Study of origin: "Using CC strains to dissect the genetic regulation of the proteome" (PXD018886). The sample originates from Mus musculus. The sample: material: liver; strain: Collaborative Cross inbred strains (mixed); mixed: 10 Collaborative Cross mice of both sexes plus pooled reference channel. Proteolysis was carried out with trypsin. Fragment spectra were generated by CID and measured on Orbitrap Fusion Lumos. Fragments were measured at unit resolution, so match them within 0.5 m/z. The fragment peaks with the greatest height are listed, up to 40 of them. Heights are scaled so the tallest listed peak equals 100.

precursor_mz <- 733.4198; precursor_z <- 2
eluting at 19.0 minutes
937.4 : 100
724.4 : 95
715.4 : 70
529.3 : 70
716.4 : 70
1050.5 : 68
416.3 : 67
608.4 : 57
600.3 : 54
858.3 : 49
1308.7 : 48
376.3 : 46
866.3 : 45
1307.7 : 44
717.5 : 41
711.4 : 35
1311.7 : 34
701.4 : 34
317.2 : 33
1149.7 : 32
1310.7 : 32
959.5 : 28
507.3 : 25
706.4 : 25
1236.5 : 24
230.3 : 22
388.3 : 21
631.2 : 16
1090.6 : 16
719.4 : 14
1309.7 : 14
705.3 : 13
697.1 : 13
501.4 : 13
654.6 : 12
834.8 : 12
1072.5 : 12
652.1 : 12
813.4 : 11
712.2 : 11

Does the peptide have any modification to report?
Yes, it is modified: a TMT 6/10/11-plex tag on the N-terminus and a TMT 6/10/11-plex tag on K9.

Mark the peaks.
- y1, 376.3
- y2, 507.3
- y3, 608.4
- y5, 866.3
- y6, 937.4
- y7, 1050.5
- y8, 1149.7
- b1, 317.2
- b2, 416.3
- b3, 529.3
- b4, 600.3
- b6, 858.3
- b7, 959.5
- b8, 1090.6
- y4-H2O, 719.4
- b5-H2O, 711.4
- b8-H2O, 1072.5
- a2, 388.3
- a3, 501.4
- p-H2O++, 724.4

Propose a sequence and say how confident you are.
(+229.16)-SVIAEETMK(+229.16) - 99%

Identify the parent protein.
Solute carrier organic anion transporter family member 2A1 (Slco2a1, Q9EPT5), residues 289 to 297.

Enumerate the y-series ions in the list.
y1, y2, y3, y5, y6, y7 and y8.

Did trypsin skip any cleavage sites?
No.

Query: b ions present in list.
b1, b2, b3, b4, b6, b7 and b8.